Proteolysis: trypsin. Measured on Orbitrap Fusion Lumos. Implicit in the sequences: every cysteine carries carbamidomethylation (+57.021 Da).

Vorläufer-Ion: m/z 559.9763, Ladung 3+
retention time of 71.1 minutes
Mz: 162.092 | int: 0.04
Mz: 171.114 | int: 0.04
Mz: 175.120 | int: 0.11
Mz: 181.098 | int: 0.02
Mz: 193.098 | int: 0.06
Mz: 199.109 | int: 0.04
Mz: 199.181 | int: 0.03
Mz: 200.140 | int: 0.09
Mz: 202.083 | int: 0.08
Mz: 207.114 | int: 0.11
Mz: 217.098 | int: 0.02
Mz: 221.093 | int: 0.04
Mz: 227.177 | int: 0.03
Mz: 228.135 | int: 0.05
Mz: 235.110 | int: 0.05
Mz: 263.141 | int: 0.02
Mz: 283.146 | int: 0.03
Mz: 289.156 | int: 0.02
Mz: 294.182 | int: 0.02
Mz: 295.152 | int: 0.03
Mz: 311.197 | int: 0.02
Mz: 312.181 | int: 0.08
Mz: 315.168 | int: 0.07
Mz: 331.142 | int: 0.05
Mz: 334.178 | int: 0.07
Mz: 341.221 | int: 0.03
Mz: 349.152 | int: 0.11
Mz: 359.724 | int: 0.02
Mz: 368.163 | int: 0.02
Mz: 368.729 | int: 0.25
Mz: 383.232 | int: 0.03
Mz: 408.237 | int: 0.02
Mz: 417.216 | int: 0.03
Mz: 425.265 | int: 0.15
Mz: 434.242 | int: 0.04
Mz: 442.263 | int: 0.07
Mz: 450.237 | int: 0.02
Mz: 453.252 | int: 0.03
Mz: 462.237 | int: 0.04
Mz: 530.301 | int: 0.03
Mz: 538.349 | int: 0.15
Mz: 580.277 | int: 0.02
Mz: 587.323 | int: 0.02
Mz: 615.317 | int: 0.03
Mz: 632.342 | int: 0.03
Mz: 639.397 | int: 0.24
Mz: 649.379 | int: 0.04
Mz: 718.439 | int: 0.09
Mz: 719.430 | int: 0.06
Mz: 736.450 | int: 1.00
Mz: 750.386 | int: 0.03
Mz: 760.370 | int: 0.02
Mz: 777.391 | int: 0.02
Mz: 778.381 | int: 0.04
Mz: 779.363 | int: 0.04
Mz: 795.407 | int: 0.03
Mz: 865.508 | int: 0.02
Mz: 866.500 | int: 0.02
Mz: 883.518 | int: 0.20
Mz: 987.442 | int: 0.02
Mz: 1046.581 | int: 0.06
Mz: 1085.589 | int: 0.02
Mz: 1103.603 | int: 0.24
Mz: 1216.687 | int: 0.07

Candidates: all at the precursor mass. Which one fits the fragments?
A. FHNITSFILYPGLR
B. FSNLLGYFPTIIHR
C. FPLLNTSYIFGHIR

(B)
b and y ions with a match: 1 for A, 17 for B and 3 for C.

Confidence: 99%
Peak annotations: 736.450: y6, 368.729: y6^2, 1103.603: y9, 639.397: y5, 883.518: y7, 538.349: y4, 425.265: y3, 207.114: a2, 175.120: y1, 349.152: b3, 718.439: y6-H2O, 200.140: internal NL-CO, 312.181: y2, 202.083: internal SN, 334.178: internal LGY, 1216.687: y10, 315.168: internal SNL, 442.263: y7^2, 1046.581: y8, 719.430: y6-NH3, 193.098: internal GY-CO, 228.135: internal NL, 331.142: b3-H2O, 235.110: b2, 434.242: a4, 462.237: b4, 171.114: internal LG, 199.109: internal PT, 778.381: b7-NH3, 221.093: internal GY, 632.342: b6, 199.181: internal LL-CO, 341.221: internal NLL, 795.407: b7, 615.317: b6-NH3, 295.152: y2-NH3, 227.177: internal LL, 368.163: internal GYF, 1085.589: y9-H2O, 865.508: y7-H2O, 181.098: internal PT-H2O, 311.197: y5-H2O^2, 217.098: b2-H2O, 777.391: b7-H2O, 866.500: y7-NH3, 408.237: y3-NH3, 359.724: y6-H2O^2